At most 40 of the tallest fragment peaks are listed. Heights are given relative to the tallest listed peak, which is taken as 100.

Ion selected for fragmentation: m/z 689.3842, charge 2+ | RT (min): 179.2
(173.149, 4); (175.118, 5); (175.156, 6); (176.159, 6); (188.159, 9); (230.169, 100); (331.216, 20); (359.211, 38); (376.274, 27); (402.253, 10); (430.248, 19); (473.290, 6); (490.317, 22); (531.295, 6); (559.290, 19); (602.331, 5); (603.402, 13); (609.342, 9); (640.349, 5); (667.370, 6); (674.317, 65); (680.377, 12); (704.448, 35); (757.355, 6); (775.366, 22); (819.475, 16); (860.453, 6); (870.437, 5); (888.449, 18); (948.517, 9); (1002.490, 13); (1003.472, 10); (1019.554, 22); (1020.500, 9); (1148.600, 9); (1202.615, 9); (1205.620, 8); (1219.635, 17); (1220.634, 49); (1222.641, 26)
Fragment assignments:
* 376.274 = y1
* 490.317 = y2
* 603.402 = y3
* 704.448 = y4
* 819.475 = y5
* 948.517 = y6
* 1019.554 = y7
* 359.211 = b1
* 430.248 = b2
* 559.290 = b3
* 674.317 = b4
* 775.366 = b5
* 888.449 = b6
* 1002.490 = b7
* 473.290 = y2-NH3
* 757.355 = b5-H2O
* 870.437 = b6-H2O
* 331.216 = a1
* 402.253 = a2
* 531.295 = a3
* 860.453 = a6
* 680.377 = precursor-H2O^2
* 230.169 = intact tag
Match: [TMT6plex]-EAEDTLNK[TMT6plex]
P(correct): 0.99
Molecular formula: C53[13C]8H102N12[15N]2O21
Calculated mass: 1376.7553 Da
Mass error: -1.1 ppm
Share of listed intensity explained: 73%
Bond coverage: 7 of 7
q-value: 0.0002
Protein: Uncharacterized protein (CHLRE_02g097227v5, A0A2K3E239)
Protein's organism: Chlamydomonas reinhardtii
Neutral mass: 1376.754 Da
Residues whose order the peaks leave open: none

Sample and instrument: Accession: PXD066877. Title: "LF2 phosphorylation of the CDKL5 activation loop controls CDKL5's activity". Biological source: Chlamydomonas reinhardtii. Experimental condition: method: TMT 6-plex, Q Exactive Plus. The digest was prepared with trypsin. Fragmentation was done with HCD.